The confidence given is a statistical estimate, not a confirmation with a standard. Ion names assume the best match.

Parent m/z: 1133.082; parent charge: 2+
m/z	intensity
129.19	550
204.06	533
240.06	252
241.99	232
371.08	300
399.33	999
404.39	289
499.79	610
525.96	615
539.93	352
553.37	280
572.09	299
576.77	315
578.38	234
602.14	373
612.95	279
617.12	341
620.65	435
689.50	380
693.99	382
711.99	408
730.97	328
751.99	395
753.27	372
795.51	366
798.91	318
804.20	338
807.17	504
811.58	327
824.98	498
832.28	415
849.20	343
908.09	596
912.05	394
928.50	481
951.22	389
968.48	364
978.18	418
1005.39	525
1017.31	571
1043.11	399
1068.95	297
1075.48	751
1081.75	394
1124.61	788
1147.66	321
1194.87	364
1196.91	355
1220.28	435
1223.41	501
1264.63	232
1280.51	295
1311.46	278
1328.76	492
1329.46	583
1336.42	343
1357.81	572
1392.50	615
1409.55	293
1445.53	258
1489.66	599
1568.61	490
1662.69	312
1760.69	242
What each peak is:
y2 +GK 204.06
y4 +LS 404.39
y7 +PST 689.50
y13 1223.41
y17 1568.61
b2 +LK 241.99
b3 +E 371.08
b11^2 572.09
b15 1489.66
b18 +SPS 1760.69
Candidate: LKEINVGSNSTSTSASPSTLSGK
ID confidence: 90%
Modifications: none
Elemental formula: C93H161N27O38
Calculated mass: 2264.1496 Da
Bond coverage: 10 of 22
Order not fixed by the main ion series: L1-K2, I4-V6, G7-S10, S12-A15, P17-S18, L20-S21, G22-K23

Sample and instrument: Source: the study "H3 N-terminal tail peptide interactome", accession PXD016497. The sample is from Xenopus laevis. Experimental condition: material: egg extract; extract: biotinylated H3.3 N-terminal tail peptide pull-down, streptavidin beads. The digesting enzyme was trypsin. These are HCD spectra acquired on Orbitrap Fusion. Fragment masses are of low resolution, good to about 0.5 m/z.